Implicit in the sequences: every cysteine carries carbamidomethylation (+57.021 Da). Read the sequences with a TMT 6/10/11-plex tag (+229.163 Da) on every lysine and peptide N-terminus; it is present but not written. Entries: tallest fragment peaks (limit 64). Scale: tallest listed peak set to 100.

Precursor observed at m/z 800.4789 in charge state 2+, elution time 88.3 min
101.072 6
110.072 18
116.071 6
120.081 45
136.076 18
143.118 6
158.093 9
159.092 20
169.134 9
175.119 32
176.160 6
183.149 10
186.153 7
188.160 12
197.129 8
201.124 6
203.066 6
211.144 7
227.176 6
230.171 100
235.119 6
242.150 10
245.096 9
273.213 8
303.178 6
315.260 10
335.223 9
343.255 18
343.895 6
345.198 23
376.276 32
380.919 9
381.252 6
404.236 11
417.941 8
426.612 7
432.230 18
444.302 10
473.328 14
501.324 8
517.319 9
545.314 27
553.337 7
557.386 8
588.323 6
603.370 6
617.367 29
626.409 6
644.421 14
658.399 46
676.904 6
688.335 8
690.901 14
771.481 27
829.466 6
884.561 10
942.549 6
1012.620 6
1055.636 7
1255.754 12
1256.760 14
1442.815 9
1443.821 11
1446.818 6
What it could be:
#1 DSLLIIQWNIR - 0.99
Elemental formula: C71[13C]4H123N18[15N]O19; Calculated mass: 1598.9347 Da; Precursor error: +5.3 ppm; Share of listed intensity explained: 46%; Backbone bonds with an ion: 8 of 10; From protein: Myosin-7 (Myh7, Q91Z83); Species: Mus musculus; Precursor neutral mass: 1598.943 Da
Explained peaks: 101.072 -> immonium Q; 158.093 -> y1-NH3+; 159.092 -> immonium W; 175.119 -> y1+; 230.171 -> tag ion; 345.198 -> b1+; 404.236 -> a2+; 432.230 -> b2+; 517.319 -> a3+; 545.314 -> b3+; 588.323 -> y4+; 658.399 -> b4+; 771.481 -> b5+; 829.466 -> y6+; 884.561 -> b6+; 942.549 -> y7+; 1012.620 -> b7+; 1055.636 -> y8+; 1255.754 -> y10+; 1256.760 -> y10+ M+1

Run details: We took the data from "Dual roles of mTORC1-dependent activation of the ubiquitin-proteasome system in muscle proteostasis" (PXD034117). Material from Mus musculus was analysed. The sample: material: skeletal muscle. Proteins were subjected to digestion with trypsin. Instrument used: Q Exactive HF.